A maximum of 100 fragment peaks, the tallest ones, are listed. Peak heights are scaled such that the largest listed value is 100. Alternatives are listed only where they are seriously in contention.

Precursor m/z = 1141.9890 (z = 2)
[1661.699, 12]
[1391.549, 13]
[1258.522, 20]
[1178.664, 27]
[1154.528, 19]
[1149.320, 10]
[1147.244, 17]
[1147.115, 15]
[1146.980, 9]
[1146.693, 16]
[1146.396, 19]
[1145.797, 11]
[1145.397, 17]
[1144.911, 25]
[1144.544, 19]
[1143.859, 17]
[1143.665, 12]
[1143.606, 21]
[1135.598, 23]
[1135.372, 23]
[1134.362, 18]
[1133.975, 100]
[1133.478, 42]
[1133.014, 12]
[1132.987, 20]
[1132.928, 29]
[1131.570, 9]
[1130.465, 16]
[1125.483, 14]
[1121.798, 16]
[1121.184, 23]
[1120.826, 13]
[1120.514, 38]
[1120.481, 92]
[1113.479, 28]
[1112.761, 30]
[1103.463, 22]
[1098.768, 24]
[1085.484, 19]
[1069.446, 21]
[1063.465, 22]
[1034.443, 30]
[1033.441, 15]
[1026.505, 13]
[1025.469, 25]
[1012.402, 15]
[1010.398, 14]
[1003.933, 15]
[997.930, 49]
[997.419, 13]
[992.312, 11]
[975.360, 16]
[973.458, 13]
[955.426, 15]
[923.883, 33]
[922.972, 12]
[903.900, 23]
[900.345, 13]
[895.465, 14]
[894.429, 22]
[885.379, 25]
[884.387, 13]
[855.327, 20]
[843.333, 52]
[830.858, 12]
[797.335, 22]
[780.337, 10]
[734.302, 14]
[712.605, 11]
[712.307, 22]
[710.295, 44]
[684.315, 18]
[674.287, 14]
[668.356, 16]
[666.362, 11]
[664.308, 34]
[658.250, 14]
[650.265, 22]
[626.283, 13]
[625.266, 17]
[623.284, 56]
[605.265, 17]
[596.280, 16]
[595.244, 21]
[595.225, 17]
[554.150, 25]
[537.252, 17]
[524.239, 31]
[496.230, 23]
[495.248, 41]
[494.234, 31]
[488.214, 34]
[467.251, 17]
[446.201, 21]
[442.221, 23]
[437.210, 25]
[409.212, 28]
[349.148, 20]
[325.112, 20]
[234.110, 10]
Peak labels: b4+ 437.210, b5+ 494.234, y4+ 495.248, b6-H2O+ 605.265, b6+ 623.284, y5+ 666.362, b7+ 710.295, b8+ 797.335, y15++ 830.858, b9+ 884.387, y7+ 894.429, y17++ 923.883, y18++ 997.419, b11-H2O+ 1010.398, y8+ 1025.469, precursor-H2O++ 1132.987, precursor-NH3++ 1133.478, precursor-NH3++ isotope 1133.975, y9+ 1154.528, b13+ 1258.522
Likeliest peptide: FAAFGESSSSGTEMNNK[Carbamyl]NFSK
Probability: 0.45
Other possibilities: FAAFGESSSSGTEMNNKNFSK[Carbamyl] (prob. 0.25); another sequence or form (prob. 0.30)
Observed mass: 2281.963 Da

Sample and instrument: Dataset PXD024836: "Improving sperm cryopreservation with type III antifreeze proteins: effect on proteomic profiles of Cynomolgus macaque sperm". The sample: organism: Macaca fascicularis; material: sperm. Protease for the digest: trypsin. MS/MS acquired on timsTOF Pro.